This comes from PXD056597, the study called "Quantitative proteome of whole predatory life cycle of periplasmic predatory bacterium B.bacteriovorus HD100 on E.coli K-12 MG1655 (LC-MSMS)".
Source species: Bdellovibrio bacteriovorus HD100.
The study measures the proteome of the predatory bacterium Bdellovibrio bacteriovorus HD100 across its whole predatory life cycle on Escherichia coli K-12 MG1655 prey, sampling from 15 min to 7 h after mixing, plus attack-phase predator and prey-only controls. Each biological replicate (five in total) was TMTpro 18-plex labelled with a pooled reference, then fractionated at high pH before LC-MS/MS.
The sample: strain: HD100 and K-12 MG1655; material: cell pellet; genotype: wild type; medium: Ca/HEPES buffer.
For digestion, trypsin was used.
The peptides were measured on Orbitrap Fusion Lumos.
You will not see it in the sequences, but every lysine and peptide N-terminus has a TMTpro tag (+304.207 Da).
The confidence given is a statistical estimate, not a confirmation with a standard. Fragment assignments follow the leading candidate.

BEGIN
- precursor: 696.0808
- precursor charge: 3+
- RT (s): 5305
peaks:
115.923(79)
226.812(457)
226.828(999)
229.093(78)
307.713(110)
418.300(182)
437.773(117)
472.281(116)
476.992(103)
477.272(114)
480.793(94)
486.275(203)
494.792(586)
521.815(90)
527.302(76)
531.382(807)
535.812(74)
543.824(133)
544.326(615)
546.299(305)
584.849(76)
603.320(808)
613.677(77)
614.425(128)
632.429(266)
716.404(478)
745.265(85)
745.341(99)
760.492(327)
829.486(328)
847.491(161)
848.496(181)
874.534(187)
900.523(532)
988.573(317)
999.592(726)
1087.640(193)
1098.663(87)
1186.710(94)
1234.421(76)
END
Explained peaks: 603.320 (y(7)); 531.382 (b(2)); 999.592 (y(11)); 900.523 (y(10)); 716.404 (y(8)); 829.486 (y(9)); 760.492 (b(4)); 988.573 (b(6)); 546.299 (y(6)); 632.429 (b(3)); 1087.640 (b(7)); 874.534 (b(5)); 418.300 (b(1)); 614.425 (b(3)-H2O); 1186.710 (b(8)); 1098.663 (y(12)); 229.093 (internal NN)
Peptide call: LITQNNVVAIIGGVASGR
Match confidence: 99%
PTMs: only the fixed ones | Molecular formula: C85[13C]7H161N25[15N]2O27 | Error: -1.2 ppm | Cleavages seen: 12 of 17 | Protein match: Branched-chain amino acid ABC transporter, amino acid-binding protein (Bd3385, Q6MHZ9) | Protein's organism: Bdellovibrio bacteriovorus | Order taken from the database: G13-R18